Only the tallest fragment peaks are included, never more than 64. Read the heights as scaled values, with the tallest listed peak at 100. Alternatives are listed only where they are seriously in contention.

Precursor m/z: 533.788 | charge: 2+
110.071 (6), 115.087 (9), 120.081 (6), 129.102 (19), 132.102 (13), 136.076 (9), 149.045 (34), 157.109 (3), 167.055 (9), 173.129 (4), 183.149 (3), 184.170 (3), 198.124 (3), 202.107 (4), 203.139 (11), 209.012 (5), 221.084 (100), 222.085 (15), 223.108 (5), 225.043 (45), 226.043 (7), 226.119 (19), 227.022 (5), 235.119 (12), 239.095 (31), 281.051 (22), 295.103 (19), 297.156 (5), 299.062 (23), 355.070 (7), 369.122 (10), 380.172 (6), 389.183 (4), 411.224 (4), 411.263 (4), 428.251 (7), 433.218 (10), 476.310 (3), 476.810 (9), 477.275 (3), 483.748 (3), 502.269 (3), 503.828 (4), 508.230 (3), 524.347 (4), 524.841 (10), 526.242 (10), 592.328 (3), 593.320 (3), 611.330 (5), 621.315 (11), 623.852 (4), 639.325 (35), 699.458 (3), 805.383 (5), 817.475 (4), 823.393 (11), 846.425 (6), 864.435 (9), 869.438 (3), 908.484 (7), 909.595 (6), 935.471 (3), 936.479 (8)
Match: HPYQLPQAL
Confidence: 0.99
Mods: none; Molecular formula: C50H75N13O13; Calculated mass: 1065.5607 Da; Bonds covered: 5 of 8; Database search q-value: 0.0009; Neutral mass: 1065.561 Da; Stretches of unproven order: H1-P2, Y3-Q4, P6-Q7
Identified fragments:
- 110.07: imm(H)
- 132.10: y1
- 136.08: imm(Y)
- 203.14: y2
- 235.12: b2
- 297.16: PQA internal
- 380.17: b3-H2O
- 389.18: PYQ internal
- 411.22: y4-NH3
- 428.25: y4
- 502.27: PYQL internal
- 508.23: b4-H2O
- 526.24: b4
- 611.33: a5
- 621.32: b5-H2O
- 639.33: b5
- 846.43: b7-H2O
- 864.44: b7
- 935.47: b8

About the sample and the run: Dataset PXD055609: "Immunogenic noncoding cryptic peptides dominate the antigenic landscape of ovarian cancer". The sample originates from Homo sapiens. Sample conditions: clinical group: metastatic ovarian cancer; extract: HLA class I immunopeptidome. Data were acquired on peptides that had not been treated with a protease. For these measurements the instrument was Orbitrap Eclipse and fragmentation was done by HCD.